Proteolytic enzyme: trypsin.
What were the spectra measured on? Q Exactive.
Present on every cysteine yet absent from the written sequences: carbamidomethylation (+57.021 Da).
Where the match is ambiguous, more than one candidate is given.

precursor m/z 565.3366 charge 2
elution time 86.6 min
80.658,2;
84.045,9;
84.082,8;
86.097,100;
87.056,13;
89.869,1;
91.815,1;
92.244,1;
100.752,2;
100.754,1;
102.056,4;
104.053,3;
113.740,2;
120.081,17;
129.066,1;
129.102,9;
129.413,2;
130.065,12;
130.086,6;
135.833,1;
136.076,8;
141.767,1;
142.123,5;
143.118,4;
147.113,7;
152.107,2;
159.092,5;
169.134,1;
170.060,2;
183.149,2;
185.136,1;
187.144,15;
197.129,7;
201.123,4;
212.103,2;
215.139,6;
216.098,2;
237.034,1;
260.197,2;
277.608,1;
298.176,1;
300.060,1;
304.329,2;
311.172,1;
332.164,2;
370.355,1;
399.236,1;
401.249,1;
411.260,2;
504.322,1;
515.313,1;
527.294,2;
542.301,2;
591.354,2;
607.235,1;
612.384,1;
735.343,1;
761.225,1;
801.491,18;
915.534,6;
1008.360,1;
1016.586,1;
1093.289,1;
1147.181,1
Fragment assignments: y1 +K (147.113), y2 +I (260.197), y4 +LM (504.322), y5 +S (591.354), y7 +PL (801.491), y7^2 (401.249), y8 +N (915.534), y9 +T (1016.586), b2 +IT (215.139), y1-H2O (129.102), y1-NH3 (130.086), b2-H2O (197.129), b3-H2O (311.172), a2 (187.144), int LS (201.123), int NP (212.103), int TN (216.098), int PLS (298.176), int SLM (332.164), int PLSL (411.260), int PLSLM (542.301), imm(K-NH3) (84.082), imm(L/I) (86.097), imm(N) (87.056), imm(M) (104.053)
Possible peptides:
- ITNPLSLMIK 99%
Elemental formula: C51H92N12O14S; Precursor mass error: +0.9 ppm; Explained intensity: 67%; Precursor neutral mass: 1128.659 Da; Residues the ladder does not order: P4-L5, L7-M8